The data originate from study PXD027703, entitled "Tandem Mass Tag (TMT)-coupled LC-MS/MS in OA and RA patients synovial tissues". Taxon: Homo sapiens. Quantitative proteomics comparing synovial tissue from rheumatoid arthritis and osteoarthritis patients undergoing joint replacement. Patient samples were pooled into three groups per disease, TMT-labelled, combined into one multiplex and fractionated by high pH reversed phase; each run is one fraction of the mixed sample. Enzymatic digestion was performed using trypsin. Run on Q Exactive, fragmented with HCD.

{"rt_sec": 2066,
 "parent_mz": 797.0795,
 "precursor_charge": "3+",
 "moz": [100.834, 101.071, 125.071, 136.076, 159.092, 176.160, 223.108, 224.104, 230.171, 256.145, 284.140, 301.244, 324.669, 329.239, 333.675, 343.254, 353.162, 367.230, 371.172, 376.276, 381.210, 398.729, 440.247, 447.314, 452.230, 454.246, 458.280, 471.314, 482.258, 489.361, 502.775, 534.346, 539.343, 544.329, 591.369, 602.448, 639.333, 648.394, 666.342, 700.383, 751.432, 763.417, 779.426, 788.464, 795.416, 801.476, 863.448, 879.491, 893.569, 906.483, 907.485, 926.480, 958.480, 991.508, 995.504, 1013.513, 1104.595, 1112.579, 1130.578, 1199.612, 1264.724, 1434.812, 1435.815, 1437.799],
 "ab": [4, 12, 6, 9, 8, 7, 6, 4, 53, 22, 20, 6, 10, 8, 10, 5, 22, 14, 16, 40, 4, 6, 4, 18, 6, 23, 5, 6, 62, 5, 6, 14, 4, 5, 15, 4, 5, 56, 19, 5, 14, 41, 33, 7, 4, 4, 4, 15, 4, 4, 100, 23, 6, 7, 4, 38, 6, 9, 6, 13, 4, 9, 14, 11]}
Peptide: [TMT6plex]-HDPSLQPWSVSYDGGSAK[TMT6plex]
Est. probability: 0.99
Mods: a TMT 6/10/11-plex tag on the N-terminus and a TMT 6/10/11-plex tag on K18
Elemental formula: C101[13C]8H163N25[15N]2O33
Calculated mass: 2388.2116 Da
Backbone bonds with an ion: 16 of 17
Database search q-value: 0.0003
Protein: Carbonic anhydrase 3 (CA3, P07451)
Location: 40-57
Species: Homo sapiens
Order taken from the database: P3-S4
Peaks accounted for: b6 907.485, b2 482.258, y5 648.394, cleaved tag 230.171, y6 763.417, y1 376.276, y8 1013.513, b5 779.426, b6++ 454.246, y7 926.480, int. PW-CO 256.145, int. PWS-H2O 353.162, int. PW 284.140, b4 666.342, y2 447.314, int. PWS 371.172, y4 591.369, a6 879.491, y3 534.346, a5 751.432, b1 367.230, y10 1199.612, imm Q 101.071, b4-H2O++ 324.669, b4++ 333.675, y9 1112.579, imm Y 136.076, imm W 159.092, b7++ 502.775, b9++ 639.333, y8-H2O 995.504, b5-H2O++ 381.210
Looks chimeric with: [TMT6plex]-VENQYQLLK[TMT6plex]/2 at m/z 796.98, with b2 458.280, y2 489.361, y3 602.448, b4 700.383, b5 863.448, y5 893.569, b6 991.508, b7 1104.595